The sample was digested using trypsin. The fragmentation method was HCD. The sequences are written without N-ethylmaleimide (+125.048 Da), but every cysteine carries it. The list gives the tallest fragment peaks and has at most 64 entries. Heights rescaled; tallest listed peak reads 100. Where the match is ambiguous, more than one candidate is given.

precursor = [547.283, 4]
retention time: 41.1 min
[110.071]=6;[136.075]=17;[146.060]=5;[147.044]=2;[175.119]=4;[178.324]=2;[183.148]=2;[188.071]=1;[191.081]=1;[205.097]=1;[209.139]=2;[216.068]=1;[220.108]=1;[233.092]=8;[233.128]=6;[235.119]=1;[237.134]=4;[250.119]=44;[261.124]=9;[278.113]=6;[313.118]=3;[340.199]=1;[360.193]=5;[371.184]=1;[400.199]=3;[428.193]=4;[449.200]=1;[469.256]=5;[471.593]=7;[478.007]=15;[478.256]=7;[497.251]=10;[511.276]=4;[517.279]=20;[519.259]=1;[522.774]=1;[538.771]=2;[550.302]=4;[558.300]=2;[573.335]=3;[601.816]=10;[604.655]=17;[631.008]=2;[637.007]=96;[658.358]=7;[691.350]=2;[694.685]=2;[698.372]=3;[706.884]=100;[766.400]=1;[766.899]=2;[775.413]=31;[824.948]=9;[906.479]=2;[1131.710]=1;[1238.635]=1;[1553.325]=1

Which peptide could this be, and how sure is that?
{"NYPYVHPLSANNSRPTSIR": "very strong"}

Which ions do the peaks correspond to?
706.884 → y(13)++
637.007 → y(17)+++
250.119 → a(2)
775.413 → y(14)++
517.279 → y(14)+++
136.075 → immonium Y
604.655 → y(16)+++
478.007 → y(17)++++
601.816 → y(11)++
497.251 → int PYVH
824.948 → y(15)++
261.124 → int YP
471.593 → y(13)+++
658.358 → y(12)++
478.256 → y(17)++++ isotope
278.113 → b(2)
233.128 → int YP-CO
110.071 → immonium H
360.193 → int PYV
550.302 → y(15)+++
175.119 → y(1)
237.134 → int VH
698.372 → y(13)-NH3++
400.199 → int YVH
573.335 → y(5)
906.479 → y(16)++
766.899 → y(14)-NH3++
558.300 → y(10)++
209.139 → int VH-CO
235.119 → int HP